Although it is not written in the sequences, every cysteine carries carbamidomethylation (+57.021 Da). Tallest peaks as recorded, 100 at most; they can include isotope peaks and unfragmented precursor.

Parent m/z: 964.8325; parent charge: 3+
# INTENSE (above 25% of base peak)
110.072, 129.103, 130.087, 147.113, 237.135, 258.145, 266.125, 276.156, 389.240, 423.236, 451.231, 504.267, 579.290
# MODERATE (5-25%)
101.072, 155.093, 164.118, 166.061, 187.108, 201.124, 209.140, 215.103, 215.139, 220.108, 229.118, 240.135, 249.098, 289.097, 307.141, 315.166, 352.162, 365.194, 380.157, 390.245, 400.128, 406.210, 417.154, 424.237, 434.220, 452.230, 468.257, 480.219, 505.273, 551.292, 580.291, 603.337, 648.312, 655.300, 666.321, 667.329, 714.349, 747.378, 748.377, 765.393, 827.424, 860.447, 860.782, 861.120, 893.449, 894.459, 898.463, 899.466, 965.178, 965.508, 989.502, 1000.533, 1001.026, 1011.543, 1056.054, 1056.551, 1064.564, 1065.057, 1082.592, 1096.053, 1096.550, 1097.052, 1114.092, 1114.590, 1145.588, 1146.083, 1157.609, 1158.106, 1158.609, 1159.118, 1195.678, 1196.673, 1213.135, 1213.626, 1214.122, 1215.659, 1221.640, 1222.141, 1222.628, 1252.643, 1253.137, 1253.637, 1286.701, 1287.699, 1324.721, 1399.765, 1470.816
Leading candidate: VDVHQSVQCQQLALALRDEVVDLEK
ID confidence: 99%
Formula: C123H206N36O42S
Calculated monoisotopic mass: 2891.4811 Da
Intensity explained: 80%
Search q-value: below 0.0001
Organism: Neurospora crassa
Observed mass: 2891.476 Da
Residues the ladder does not order: V1-D2, C9-Q11, A13-L14, L16-E19
Interpreted peaks: [(101.072, "Q immonium"), (110.072, "H immonium"), (129.103, "y1-H2O"), (130.087, "y1-NH3"), (147.113, "y1"), (187.108, "a2"), (201.124, "internal-EV-CO"), (209.140, "internal-VH-CO"), (215.103, "b2"), (229.118, "internal-EV"), (237.135, "internal-VH"), (258.145, "y2-H2O"), (266.125, "internal-HQ"), (276.156, "y2"), (289.097, "internal-QC"), (315.166, "internal-QSV"), (352.162, "internal-DVH"), (365.194, "internal-VHQ"), (389.240, "y3"), (390.245, "y3 iso1"), (417.154, "internal-QCQ"), (423.236, "a4"), (424.237, "a4 iso1"), (451.231, "b4"), (452.230, "b4 iso1"), (480.219, "internal-DVHQ"), (504.267, "y4"), (505.273, "y4 iso1"), (551.292, "a5"), (579.290, "b5"), (580.291, "b5 iso1"), (603.337, "y5"), (648.312, "b6-H2O"), (655.300, "b11++"), (666.321, "b6"), (667.329, "b6 iso1"), (747.378, "b7-H2O"), (748.377, "b7-H2O iso1"), (765.393, "b7"), (860.447, "y22+++"), (860.782, "y22+++ iso1"), (861.120, "y22+++ iso2"), (893.449, "b8"), (894.459, "b8 iso1"), (1000.533, "y17++"), (1001.026, "y17++ iso1"), (1056.054, "y18-NH3++"), (1056.551, "y18-NH3++ iso1"), (1064.564, "y18++"), (1065.057, "y18++ iso1"), (1096.053, "b19++"), (1096.550, "b19++ iso1"), (1097.052, "b19++ iso2"), (1114.092, "y19++"), (1114.590, "y19++ iso1"), (1145.588, "b20++"), (1146.083, "b20++ iso1"), (1157.609, "y20++"), (1158.106, "y20++ iso1"), (1158.609, "y20++ iso2"), (1159.118, "y20++ iso3"), (1213.135, "y21-NH3++"), (1215.659, "y10"), (1221.640, "y21++"), (1222.141, "y21++ iso1"), (1252.643, "b22++"), (1253.137, "b22++ iso1"), (1253.637, "b22++ iso2"), (1286.701, "y11"), (1287.699, "y11 iso1"), (1470.816, "y13")]

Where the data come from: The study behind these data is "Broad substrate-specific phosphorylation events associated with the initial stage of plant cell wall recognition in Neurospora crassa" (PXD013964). Organism(s): Neurospora crassa. Conditions of this sample: strain: FGSC 2489; genotype: wild type; medium: Vogel's salts, pre-grown on 2% sucrose; treatment: D-galacturonic acid + L-rhamnose; dose: 1 mM each; time: 2 minute. Digested with trypsin. Instrument of acquisition: Q Exactive.